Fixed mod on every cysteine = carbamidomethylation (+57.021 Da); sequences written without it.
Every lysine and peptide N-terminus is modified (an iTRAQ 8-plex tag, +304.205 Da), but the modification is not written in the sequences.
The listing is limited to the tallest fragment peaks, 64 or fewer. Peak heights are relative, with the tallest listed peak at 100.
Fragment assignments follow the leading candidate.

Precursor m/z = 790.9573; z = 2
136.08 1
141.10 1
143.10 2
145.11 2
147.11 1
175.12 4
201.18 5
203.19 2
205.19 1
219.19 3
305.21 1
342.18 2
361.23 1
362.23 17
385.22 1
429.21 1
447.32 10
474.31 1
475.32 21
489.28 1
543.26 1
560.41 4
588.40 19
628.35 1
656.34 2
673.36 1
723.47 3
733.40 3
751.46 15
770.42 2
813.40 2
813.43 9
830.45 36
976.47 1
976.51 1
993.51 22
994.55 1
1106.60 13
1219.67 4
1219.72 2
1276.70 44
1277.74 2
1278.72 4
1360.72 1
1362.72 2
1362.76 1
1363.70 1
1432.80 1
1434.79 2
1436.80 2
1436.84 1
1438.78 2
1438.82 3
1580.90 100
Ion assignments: Y immonium (136.08) | y1 (175.12) | tag ion (305.21) | int. PPF (342.18) | b1 (362.23) | y3-NH3 (385.22) | int. PPFS (429.21) | a2 (447.32) | b2 (475.32) | y4 (489.28) | a3 (560.41) | b3 (588.40) | int. PPFSNI (656.34) | a4 (723.47) | y6 (733.40) | b4 (751.46) | y7-NH3 (813.43) | y7 (830.45) | y8-NH3 (976.51) | y8 (993.51) | y9 (1106.60) | y10 (1219.67) | b9-NH3 (1276.70) | p (1580.90)
Top hit: GLIYPPFSNIR
ID confidence: very high, 99%
Modifications: only the fixed ones
Calculated mass: 1579.9029 Da
Mass error: -1.8 ppm
Cleavages seen: 7 of 10
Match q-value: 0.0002
Neutral mass: 1579.900 Da
Stretches of unproven order: P6-F7, S8-I10

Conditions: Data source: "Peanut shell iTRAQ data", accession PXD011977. The sample comes from Arachis hypogaea. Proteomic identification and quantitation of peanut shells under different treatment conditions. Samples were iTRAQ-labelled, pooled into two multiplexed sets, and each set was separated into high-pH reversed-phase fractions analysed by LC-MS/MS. Experimental condition: run type: fraction series; material: shell; extract: high-pH reversed-phase peptide fraction; itraq channels: mixed treatment conditions. enzyme=trypsin. MS instrument: TripleTOF 5600.